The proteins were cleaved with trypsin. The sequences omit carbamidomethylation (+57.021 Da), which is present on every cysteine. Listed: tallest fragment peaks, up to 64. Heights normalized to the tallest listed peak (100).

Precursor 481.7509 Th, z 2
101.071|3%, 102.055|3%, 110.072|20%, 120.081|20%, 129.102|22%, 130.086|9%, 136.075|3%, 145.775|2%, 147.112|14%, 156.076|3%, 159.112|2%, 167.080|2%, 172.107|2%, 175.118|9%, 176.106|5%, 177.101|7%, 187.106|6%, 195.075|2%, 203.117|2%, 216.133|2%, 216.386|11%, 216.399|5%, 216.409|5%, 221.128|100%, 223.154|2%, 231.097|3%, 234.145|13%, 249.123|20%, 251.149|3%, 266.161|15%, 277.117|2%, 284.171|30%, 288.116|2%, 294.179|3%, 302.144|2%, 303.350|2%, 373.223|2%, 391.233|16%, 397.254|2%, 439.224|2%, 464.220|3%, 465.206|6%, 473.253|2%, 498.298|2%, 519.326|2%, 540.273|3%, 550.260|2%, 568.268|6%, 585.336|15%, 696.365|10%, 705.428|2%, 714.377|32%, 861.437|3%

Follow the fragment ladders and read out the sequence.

In neutral form, the 2+ precursor at m/z 481.7509 has a mass of 961.487 Da.

The y series goes from the C-terminus, and its starting value is water plus a proton (19.018):
y1 147.112: +128.094 = K
y2 284.171: +137.059 = H
y3 397.254: +113.083 = L/I
y4 498.298: +101.044 = T
y5 585.336: +87.038 = S
y6 714.377: +129.041 = E
y7 861.437: +147.060 = F
Remaining mass between the last y ion and MH+: 101.06 = T

Record: peptide TFESTIHK, matched; mass 961.487 Da, calculated. The mass differences alone cannot distinguish L from I.

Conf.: 0.99
Annotated peaks: 221.128 a2, 714.377 y6, 284.171 y2, 129.102 y1-18, 120.081 immonium F, 110.072 immonium H, 249.123 b2, 585.336 y5, 266.161 y2-18, 147.112 y1, 696.365 y6-18, 130.086 y1-17, 861.437 y7, 251.149 int IH, 102.055 immonium E, 498.298 y4, 397.254 y3, 277.117 int FE, 223.154 int IH-28